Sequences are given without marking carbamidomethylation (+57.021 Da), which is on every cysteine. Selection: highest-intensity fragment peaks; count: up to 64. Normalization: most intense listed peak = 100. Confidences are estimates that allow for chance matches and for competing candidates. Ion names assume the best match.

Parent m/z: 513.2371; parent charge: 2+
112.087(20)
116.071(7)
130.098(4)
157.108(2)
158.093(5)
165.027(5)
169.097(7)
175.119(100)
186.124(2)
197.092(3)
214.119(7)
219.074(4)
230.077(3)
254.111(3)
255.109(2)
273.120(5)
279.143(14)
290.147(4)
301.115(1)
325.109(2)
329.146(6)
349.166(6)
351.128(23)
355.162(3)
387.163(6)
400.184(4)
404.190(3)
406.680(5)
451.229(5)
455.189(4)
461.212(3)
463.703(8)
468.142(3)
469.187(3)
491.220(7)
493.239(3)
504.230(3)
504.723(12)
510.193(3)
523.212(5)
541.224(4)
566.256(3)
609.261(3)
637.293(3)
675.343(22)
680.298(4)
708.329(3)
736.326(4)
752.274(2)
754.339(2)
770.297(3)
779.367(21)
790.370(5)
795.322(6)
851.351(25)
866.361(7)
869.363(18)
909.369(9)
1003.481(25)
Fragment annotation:
y1: 175.119
b8: 851.351
b3: 351.128
y6: 675.343
immonium R-NH3: 112.087
prec-NH3++: 504.723
y8-NH3: 909.369
y8++: 463.703
b2: 214.119
y3-NH3: 387.163
y7-NH3: 795.322
y1-NH3: 158.093
y2-NH3: 273.120
y7++: 406.680
b7: 736.326
y8-NH3++: 455.189
y2: 290.147
internal ND: 230.077
b2-NH3: 197.092
a7: 708.329
prec-H2O++: 504.230
y3: 404.190
a2: 186.124
y1-H2O: 157.108
Suggested sequence: VNDAVTNDR with a sodium ion in place of a proton (+21.982 Da) (unlocalised)
Match confidence: 90%

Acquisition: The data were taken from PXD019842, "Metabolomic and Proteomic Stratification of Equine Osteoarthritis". Species: Equus caballus. Experimental condition: material: synovial fluid; extract: native (no depletion). The sample was digested using trypsin. Analysis was carried out on Q Exactive.